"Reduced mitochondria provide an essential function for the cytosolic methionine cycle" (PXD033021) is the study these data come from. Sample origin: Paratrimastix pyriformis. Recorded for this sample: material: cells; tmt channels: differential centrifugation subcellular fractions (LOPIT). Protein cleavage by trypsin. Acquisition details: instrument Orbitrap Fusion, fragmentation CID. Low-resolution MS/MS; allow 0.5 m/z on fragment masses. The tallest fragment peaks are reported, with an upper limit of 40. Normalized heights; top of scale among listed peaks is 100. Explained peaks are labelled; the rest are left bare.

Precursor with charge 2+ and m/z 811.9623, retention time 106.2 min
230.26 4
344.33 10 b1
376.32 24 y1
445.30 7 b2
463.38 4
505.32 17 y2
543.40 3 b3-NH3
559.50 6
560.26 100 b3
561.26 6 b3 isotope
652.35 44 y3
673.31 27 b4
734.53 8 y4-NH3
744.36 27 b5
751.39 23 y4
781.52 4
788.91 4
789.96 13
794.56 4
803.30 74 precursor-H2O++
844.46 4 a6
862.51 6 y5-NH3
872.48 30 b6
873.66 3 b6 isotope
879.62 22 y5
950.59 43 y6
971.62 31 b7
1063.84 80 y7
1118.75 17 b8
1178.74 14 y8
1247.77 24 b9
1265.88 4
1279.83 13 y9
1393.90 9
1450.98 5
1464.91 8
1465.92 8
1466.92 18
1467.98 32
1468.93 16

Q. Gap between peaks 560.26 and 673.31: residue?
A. The gap comes to 113.05. The residue that fits is leucine or isoleucine (L/I), residue mass 113.08.

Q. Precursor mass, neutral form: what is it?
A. 1621.910 Da, calculated as (m/z − 1.00728) × 2.

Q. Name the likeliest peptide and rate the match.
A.
1. (tmt)-NTDIAQVFEK(tmt): high, 99%

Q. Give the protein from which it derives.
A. cysteine desulfurase (PAPYR_904, A0ABQ8UT33), residues 54 to 63.

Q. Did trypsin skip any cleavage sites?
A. None present.

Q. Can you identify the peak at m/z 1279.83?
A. m/z 1279.83 is y9: the last 9 residues (TDIAQVFEK), charge 1+.

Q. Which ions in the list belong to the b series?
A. b1, b2, b3, b4, b5, b6, b7, b8 and b9.